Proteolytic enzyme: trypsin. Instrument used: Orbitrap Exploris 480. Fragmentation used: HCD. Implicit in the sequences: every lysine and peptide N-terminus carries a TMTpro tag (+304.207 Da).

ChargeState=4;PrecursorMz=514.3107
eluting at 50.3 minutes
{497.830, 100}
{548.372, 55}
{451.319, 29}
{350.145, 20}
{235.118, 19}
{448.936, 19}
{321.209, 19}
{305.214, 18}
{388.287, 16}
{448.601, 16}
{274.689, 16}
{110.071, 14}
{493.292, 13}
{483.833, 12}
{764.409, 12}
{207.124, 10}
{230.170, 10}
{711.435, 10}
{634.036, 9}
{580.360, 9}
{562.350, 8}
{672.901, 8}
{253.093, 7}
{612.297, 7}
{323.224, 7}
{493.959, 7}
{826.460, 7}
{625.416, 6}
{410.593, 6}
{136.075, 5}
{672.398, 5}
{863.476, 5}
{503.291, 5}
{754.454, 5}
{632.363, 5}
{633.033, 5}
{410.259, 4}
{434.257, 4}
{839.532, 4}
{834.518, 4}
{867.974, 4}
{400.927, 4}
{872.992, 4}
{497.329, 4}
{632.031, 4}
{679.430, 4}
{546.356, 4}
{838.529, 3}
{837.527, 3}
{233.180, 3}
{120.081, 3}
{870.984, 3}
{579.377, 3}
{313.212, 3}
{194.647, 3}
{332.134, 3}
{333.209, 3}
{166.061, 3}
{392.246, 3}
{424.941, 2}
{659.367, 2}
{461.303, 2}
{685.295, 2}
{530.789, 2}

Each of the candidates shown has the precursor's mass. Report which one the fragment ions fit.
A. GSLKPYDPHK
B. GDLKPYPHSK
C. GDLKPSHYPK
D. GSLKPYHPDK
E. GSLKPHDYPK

E (GSLKPHDYPK).

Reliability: 99%
Annotated peaks:
mz,ion
110.071,immonium H
136.075,immonium Y
207.124,internal PH-CO
235.118,internal PH
253.093,internal HD
274.689,y2^2+
305.214,cleaved tag
350.145,internal PHD
410.259,b6^3+
410.593,b6^3+ iso1
448.601,b7^3+
448.936,b7^3+ iso1
451.319,y1
497.830,b4^2+
530.789,y6^2+
546.356,b5^2+
548.372,y2
562.350,b3
672.398,b7^2+
672.901,b7^2+ iso1
711.435,y3
826.460,y4